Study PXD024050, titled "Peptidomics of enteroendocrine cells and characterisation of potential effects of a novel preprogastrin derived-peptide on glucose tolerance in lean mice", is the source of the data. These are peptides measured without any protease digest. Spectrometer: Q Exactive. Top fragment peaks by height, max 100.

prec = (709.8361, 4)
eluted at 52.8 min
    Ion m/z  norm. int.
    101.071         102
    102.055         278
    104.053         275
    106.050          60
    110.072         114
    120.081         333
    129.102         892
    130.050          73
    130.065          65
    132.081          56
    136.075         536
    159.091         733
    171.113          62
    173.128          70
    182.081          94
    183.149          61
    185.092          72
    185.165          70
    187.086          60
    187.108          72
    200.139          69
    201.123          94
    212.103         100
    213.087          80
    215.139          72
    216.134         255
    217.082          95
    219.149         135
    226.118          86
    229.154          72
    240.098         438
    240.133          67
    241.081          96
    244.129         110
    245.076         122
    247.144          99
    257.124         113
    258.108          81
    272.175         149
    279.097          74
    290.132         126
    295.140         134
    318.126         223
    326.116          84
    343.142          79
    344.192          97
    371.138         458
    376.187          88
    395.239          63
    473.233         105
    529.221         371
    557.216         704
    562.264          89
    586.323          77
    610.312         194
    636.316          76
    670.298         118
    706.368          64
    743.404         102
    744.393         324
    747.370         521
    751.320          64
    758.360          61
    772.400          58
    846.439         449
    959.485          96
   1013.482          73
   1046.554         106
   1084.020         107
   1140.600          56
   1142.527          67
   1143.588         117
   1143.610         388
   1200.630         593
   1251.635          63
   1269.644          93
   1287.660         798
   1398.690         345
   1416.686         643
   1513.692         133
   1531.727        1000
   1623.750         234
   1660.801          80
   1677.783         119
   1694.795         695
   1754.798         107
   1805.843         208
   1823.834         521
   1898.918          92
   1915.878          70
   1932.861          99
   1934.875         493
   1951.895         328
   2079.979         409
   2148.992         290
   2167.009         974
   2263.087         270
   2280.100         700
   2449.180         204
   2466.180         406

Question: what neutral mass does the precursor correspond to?
Taking the proton mass 1.00728 off the m/z and then multiplying by 4 gives 2835.315 Da.

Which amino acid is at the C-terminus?
F (phenylalanine).

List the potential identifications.
(pyro)-QQMWISKQEYDESGPSIVHRKC(cam)F
Estimated confidence: firm, 99%

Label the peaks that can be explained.
y2 = 326.116, y4 = 610.312, y5 = 747.370, y6 = 846.439, y8 = 1046.554, y9 = 1143.610, y10 = 1200.630, y11 = 1287.660, y13 = 1531.727, y14 = 1694.795, y15 = 1823.834, y16 = 1951.895, y17 = 2079.979, y18 = 2167.009, y18^2+ = 1084.020, y19 = 2280.100, y20 = 2466.180, b2 = 240.098, b3 = 371.138, b4 = 557.216, b5 = 670.298, b8 = 1013.482, b9 = 1142.527, y11-H2O = 1269.644, y12-H2O = 1398.690, y16-NH3 = 1934.875, y18-H2O = 2148.992, y19-NH3 = 2263.087, a2 = 212.103, a3 = 343.142, a4 = 529.221, IS-CO internal = 173.128, PS internal = 185.092, IS internal = 201.123, SK internal = 216.134, ES internal = 217.082, DE internal = 245.076, QE internal = 258.108, YD internal = 279.097, MW-CO internal = 290.132, MW internal = 318.126, SKQ internal = 344.192, SKQE internal = 473.233, imm(Q) = 101.071, imm(E) = 102.055, imm(M) = 104.053, imm(H) = 110.072, imm(F) = 120.081, imm(Y) = 136.075, imm(W) = 159.091

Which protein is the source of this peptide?
Actin, cytoplasmic 2 (Actg1, P63260), residues 353 to 375 (not unique: other genes encoding it, 1).

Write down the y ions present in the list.
y2, y4, y5, y6, y8, y9, y10, y11, y13, y14, y15, y16, y17, y18, y19 and y20.

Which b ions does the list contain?
b2, b3, b4, b5, b8 and b9.

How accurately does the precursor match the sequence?
Using the theoretical m/z of 709.8350, one obtains an error of +1.6 ppm.